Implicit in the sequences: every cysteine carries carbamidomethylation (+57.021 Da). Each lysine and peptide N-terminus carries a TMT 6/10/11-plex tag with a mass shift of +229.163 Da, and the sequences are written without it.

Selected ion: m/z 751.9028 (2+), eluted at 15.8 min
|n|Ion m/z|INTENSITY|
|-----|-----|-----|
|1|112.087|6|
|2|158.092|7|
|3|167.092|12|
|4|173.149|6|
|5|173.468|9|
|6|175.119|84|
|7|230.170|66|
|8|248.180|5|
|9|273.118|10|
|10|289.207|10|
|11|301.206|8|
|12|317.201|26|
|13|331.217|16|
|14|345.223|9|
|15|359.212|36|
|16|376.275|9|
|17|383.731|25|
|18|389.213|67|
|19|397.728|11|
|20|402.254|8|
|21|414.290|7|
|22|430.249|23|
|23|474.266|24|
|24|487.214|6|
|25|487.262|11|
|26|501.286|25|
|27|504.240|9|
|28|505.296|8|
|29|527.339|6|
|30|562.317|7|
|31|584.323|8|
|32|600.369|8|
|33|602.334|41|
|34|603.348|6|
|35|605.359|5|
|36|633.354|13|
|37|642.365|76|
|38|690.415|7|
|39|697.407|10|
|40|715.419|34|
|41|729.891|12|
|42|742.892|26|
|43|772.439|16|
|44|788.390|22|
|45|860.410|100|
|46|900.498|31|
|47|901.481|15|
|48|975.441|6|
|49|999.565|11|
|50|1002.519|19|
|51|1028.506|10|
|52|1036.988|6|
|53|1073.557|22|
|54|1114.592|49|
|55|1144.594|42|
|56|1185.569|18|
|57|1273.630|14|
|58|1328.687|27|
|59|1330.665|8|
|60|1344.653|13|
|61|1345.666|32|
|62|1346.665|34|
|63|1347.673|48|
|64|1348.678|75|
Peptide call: EAATIGQVDVDR (0.99)
Modifications: only the fixed ones
Formula: C60[13C]4H108N17[15N]O23
Monoisotopic mass: 1501.7939 Da
Error: -1.9 ppm
Cleavages seen: 10 of 11
Protein: AB hydrolase-1 domain-containing protein (CTHT_0007740, G0RYS6)
Residues: 87-98
Organism: Chaetomium thermophilum
Precursor neutral mass: 1501.791 Da
Order taken from the database: V10-D11
Identified fragments:
175.119,y1
389.213,y3
504.240,y4
788.390,y7
1002.519,y9
1073.557,y10
1144.594,y11
359.212,b1
430.249,b2
501.286,b3
602.334,b4
715.419,b5
772.439,b6
900.498,b7
999.565,b8
1114.592,b9
1328.687,b11
158.092,y1-NH3
273.118,y2-NH3
487.214,y4-NH3
584.323,b4-H2O
697.407,b5-H2O
331.217,a1
402.254,a2
742.892,precursor-H2O 2+
112.087,imm R-NH3
230.170,cleaved tag
Probable second peptide in the scan: SPIDPSSDEGIR, charge 2, m/z 751.39; its peaks: y3 345.223, y4 474.266, b3 527.339, b4 642.365, y8 860.410, y9 975.441, b8 1028.506, y11 1185.569

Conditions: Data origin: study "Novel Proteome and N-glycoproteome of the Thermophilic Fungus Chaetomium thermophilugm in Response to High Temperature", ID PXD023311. The biological source of the sample is Thermochaetoides thermophila. The digestion used trypsin. Fragmentation by HCD; spectra measured on Q Exactive Plus.